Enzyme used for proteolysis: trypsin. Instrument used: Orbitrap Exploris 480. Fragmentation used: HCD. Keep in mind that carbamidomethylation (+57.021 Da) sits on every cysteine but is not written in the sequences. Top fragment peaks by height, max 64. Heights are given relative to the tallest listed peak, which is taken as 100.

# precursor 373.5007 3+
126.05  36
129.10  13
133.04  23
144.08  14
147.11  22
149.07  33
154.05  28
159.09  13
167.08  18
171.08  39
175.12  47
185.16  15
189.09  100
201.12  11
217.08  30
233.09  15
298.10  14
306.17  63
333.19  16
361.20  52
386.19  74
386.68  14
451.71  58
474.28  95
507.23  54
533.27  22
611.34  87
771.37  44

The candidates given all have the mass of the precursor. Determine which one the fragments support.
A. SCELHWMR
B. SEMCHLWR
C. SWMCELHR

Selected: B, SEMCHLWR. Matched b and y ions per candidate: 1 for A, 9 for B and 1 for C.

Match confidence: 0.99
Fragment assignments: [(133.04, "Imm-C(cam)"), (159.09, "Imm-W"), (175.12, "y1"), (189.09, "a2"), (217.08, "b2"), (298.10, "int CH"), (306.17, "y4²⁺"), (361.20, "y2"), (386.19, "y5²⁺"), (451.71, "y6²⁺"), (474.28, "y3"), (507.23, "y7-H2O²⁺"), (611.34, "y4"), (771.37, "y5")]